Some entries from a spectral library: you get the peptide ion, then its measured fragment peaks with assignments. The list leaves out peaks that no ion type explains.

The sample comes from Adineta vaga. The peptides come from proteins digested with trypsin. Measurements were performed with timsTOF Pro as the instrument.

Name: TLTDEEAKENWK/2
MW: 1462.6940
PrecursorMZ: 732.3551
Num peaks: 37
215.137 4 b(2)
330.164 5 int. LTD
333.188 7 y(2)
431.216 10 b(4)
447.237 20 y(3)
475.171 7 int. TDEE
508.248 7 y(8)-H2O++
517.249 4 y(8)++
517.755 5 y(8)++ isotope
542.251 16 b(5)-H2O
557.757 8 b(10)-NH3++
558.271 5 y(4)-H2O
560.254 9 b(5)
574.767 6 y(9)++
575.272 7 y(9)++ isotope
576.281 33 y(4)
616.285 11 y(10)-H2O++
616.786 17 y(10)-NH3++
625.290 100 y(10)++
671.288 11 b(6)-H2O
681.833 20 y(11)++
687.349 5 y(5)-NH3
689.300 6 b(6)
704.371 48 y(5)
723.351 31 precursor-H2O++
742.328 10 b(7)-H2O
760.345 9 b(7)
775.408 52 y(6)
888.442 6 b(8)
904.451 39 y(7)
1017.469 9 b(9)
1033.498 23 y(8)
1130.523 5 y(9)-H2O
1131.509 8 b(10)
1148.521 32 y(9)
1232.549 6 y(10)-NH3
1249.571 60 y(10)
Probability: 0.99

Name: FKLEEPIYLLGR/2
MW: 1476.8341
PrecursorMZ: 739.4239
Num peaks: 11
389.253 28 b(3)
458.310 11 y(4)
518.295 20 b(4)
621.373 25 y(5)
647.342 25 b(5)
665.892 15 y(11)++
666.392 17 y(11)++ isotope
831.508 100 y(7)
960.550 22 y(8)
1089.598 33 y(9)
1202.682 39 y(10)
Probability: 0.99